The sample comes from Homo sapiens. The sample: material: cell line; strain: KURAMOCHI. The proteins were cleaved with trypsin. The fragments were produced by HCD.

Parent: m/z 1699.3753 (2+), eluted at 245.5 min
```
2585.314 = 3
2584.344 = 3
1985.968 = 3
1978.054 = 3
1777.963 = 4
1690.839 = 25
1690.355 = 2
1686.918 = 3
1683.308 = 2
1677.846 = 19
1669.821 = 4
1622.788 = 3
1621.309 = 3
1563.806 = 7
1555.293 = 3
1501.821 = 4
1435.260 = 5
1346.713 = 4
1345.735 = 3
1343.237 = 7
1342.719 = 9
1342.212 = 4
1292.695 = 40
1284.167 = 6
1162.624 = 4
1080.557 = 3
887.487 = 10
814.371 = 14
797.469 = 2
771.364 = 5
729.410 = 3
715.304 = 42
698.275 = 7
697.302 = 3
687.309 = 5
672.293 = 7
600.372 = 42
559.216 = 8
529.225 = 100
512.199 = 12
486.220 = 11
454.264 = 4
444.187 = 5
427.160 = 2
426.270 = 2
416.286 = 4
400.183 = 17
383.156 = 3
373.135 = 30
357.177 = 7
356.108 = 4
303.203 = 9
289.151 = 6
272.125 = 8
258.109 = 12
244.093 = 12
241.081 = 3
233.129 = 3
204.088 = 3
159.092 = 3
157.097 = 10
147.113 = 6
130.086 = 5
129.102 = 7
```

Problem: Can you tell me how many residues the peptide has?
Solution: 30 amino acid residues.

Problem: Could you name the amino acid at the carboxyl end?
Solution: K, that is, lysine.

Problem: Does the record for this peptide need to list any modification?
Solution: Yes. To report: carbamylation on the N-terminus.

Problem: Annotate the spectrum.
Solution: 147.113 -> y(1) +K, 303.203 -> y(3) +GV, 416.286 -> y(4) +L, 600.372 -> y(6) +PS, 729.410 -> y(7) +E, 887.487 -> y(9) +GT, 1345.735 -> y(13), 1501.821 -> y(14) +R, 1777.963 -> y(16) +YI, 1162.624 -> y(22)(2+), 2584.344 -> y(24) +PY, 1292.695 -> y(24)(2+), 1342.212 -> y(25)(2+) +V, 1435.260 -> y(26)(2+) +W, 1563.806 -> y(28)(2+) +QE, 1621.309 -> y(29)(2+) +D, 157.097 -> b(1) +(carb)-L, 272.125 -> b(2) +D, 400.183 -> b(3) +Q, 529.225 -> b(4) +E, 715.304 -> b(5) +W, 814.371 -> b(6) +V, 130.086 -> y(1)-NH3, 1284.167 -> y(24)-NH3(2+), 1555.293 -> y(28)-NH3(2+), 383.156 -> b(3)-NH3, 512.199 -> b(4)-NH3, 697.302 -> b(5)-H2O, 698.275 -> b(5)-NH3, 129.102 -> a(1), 687.309 -> a(5), 1690.355 -> parent-H2O(2+), 1690.839 -> parent-NH3(2+), 244.093 -> DQ internal, 258.109 -> QE internal, 373.135 -> DQE internal, 444.187 -> QEW internal, 454.264 -> PSLGV internal, 559.216 -> DQEW internal, 159.092 -> immonium W, 1342.719 -> y(25)(2+) iso1

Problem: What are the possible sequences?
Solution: (carb)-LDQEWVPYSTSASLYIRPTFIGTEPSLGVK (prob. 0.99)